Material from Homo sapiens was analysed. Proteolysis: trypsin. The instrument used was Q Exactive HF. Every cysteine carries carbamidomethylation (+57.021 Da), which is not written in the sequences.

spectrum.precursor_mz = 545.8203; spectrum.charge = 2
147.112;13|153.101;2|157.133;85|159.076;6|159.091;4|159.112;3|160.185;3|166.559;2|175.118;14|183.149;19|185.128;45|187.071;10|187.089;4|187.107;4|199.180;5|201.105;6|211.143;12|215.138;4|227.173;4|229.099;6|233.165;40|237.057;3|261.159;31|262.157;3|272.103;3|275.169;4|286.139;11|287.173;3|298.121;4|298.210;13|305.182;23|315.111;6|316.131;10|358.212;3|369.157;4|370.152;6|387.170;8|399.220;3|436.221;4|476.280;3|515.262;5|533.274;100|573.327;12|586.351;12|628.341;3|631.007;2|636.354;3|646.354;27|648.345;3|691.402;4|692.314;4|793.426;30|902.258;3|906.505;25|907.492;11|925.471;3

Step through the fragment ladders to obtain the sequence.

The precursor's neutral mass is 1089.626 Da, given m/z 545.8203 and charge 2+.

y ions: C-terminus first, starting mass water plus a proton (19.018):
y1 147.112: +128.094 = K
y3 305.182: +158.070 = maybe A + S, or G + T; order not shown
y4 436.221: +131.039 = M
y5 533.274: +97.053 = P
y6 646.354: +113.080 = L/I
y7 793.426: +147.072 = F
y8 906.505: +113.079 = L/I
Difference between MH+ and the last y ion: 184.13 = maybe A + L/I; order not shown

Reading from the N-terminal end, the b series starts at a proton (1.007):
b2 185.128: +184.121 = maybe A + L/I; order not shown
b3 298.210: +113.082 = L/I

Reading, N- to C-terminus: [184.121 Da]LFLPM[158.070 Da]K (unresolved stretches are given as masses). Each L may be isoleucine.

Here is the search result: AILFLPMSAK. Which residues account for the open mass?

184.121: AI, 184.121 by calculation
158.070: SA, 158.069 by calculation
Whole peptide: calculated 1089.626 Da, measured 1089.626.

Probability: 99%
Explained peaks: 147.112 (y1) | 157.133 (a2) | 159.076 (SA internal) | 183.149 (LP-CO internal) | 185.128 (b2) | 199.180 (IL-CO internal) | 201.105 (PM-CO internal) | 211.143 (LP internal) | 227.173 (IL internal) | 229.099 (PM internal) | 233.165 (LF-CO internal) | 261.159 (LF internal) | 287.173 (y3-H2O) | 298.121 (PMS-H2O internal) | 298.210 (b3) | 305.182 (y3) | 316.131 (PMS internal) | 358.212 (FLP internal) | 387.170 (PMSA internal) | 436.221 (y4) | 515.262 (y5-H2O) | 533.274 (y5) | 628.341 (y6-H2O) | 646.354 (y6) | 793.426 (y7) | 906.505 (y8)